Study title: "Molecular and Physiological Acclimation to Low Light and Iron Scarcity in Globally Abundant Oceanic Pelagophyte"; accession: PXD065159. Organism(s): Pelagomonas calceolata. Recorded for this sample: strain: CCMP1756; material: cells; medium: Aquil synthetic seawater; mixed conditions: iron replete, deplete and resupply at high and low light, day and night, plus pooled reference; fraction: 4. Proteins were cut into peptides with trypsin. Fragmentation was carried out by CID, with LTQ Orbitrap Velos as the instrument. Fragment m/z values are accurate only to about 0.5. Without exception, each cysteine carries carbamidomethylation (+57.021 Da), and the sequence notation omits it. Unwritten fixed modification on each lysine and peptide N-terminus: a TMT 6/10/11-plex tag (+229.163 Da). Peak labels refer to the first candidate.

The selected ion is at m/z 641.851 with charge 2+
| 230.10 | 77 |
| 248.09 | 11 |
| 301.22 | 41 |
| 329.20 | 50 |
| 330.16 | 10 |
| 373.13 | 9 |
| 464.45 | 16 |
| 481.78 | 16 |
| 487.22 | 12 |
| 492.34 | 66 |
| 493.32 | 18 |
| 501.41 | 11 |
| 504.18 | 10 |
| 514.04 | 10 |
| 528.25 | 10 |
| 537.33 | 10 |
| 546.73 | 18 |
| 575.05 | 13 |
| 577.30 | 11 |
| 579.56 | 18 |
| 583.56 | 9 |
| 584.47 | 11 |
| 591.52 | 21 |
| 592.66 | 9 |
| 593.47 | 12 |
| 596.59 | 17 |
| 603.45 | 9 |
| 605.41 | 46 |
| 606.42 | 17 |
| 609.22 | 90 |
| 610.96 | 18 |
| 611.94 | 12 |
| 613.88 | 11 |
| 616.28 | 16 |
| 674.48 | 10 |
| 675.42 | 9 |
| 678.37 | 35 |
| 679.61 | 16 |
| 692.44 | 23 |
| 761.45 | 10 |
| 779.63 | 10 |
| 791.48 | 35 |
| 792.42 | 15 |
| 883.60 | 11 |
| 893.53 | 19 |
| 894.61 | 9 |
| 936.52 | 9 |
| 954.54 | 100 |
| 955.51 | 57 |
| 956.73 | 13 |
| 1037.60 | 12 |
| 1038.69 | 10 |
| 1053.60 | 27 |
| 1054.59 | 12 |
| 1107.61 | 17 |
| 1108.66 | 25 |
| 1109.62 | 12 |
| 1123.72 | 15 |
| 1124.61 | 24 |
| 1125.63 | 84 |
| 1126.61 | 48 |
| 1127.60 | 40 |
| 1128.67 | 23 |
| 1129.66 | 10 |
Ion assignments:
* 301.22 = a(1)
* 329.20 = b(1)
* 464.45 = a(2)
* 492.34 = b(2)
* 493.32 = b(2) 13C
* 504.18 = y(5)
* 605.41 = b(3)
* 606.42 = b(3) 13C
* 674.48 = b(4)-H2O
* 678.37 = y(7)
* 692.44 = b(4)
* 761.45 = b(5)-H2O
* 779.63 = b(5)
* 791.48 = y(8)
* 792.42 = y(8) 13C
* 893.53 = b(6)
* 894.61 = b(6) 13C
* 936.52 = y(9)-H2O
* 954.54 = y(9)
* 955.51 = y(9) 13C
* 1037.60 = b(8)
* 1108.66 = b(9)
* 1109.62 = b(9) 13C
First choice: VYLSSNSGAR (99%)
Theoretical neutral mass: 1281.6880 Da
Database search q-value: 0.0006
Observed mass: 1281.687 Da